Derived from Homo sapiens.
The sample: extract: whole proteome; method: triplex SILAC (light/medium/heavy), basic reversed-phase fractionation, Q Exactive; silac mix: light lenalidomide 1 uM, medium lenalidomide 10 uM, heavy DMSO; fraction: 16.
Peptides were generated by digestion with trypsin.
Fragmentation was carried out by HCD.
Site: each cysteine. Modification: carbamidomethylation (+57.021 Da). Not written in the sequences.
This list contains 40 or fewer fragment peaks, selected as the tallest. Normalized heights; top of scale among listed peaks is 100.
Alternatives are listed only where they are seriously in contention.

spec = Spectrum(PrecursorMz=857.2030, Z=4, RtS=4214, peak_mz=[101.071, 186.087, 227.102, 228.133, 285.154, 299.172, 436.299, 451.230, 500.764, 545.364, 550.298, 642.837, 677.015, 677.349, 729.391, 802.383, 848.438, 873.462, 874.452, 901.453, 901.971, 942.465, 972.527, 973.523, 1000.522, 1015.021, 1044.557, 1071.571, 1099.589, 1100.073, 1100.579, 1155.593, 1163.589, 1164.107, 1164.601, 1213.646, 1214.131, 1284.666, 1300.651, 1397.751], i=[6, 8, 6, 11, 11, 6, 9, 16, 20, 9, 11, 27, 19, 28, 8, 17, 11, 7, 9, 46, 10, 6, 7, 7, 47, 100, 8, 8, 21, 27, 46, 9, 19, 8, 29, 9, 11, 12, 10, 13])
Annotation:
- y18^2+, 1015.021
- b9, 1000.522
- b8, 901.453
- y20^2+ iso1, 1100.579
- y18^3+ iso1, 677.349
- y20^2+, 1100.073
- b12^2+, 642.837
- b10, 1099.589
- b9^2+, 500.764
- y18^3+, 677.015
- y10, 1163.589
- b7, 802.383
- b8^2+, 451.230
- b13, 1397.751
- b12, 1284.666
- internal VQ, 228.133
- internal VQG, 285.154
- b10^2+, 550.298
- y11, 1300.651
- y16^2+, 901.971
- y21-NH3^2+, 1155.593
- y5, 545.364
- y22^2+, 1213.646
- internal QG, 186.087
- y21^2+, 1164.107
- y19^2+, 1071.571
- a9 iso1, 973.523
- a9, 972.527
- y15^2+, 873.462
- internal QGL, 299.172
- internal PE, 227.102
- immonium Q, 101.071
Peptide matches:
* MLRDQSAVVVQGLPEGVAFKHPENYDLATLK, probability 90%
Modified residues: none | Error: +0.5 ppm | Bonds covered: 12 of 30 | Protein: General transcription factor II-I (GTF2I, P78347) | Protein positions: 141-171 | Neutral mass: 3424.783 Da | Residues whose order the peaks leave open: M1-A7, P14-E15, V17-K20, P22-D26, L27-K31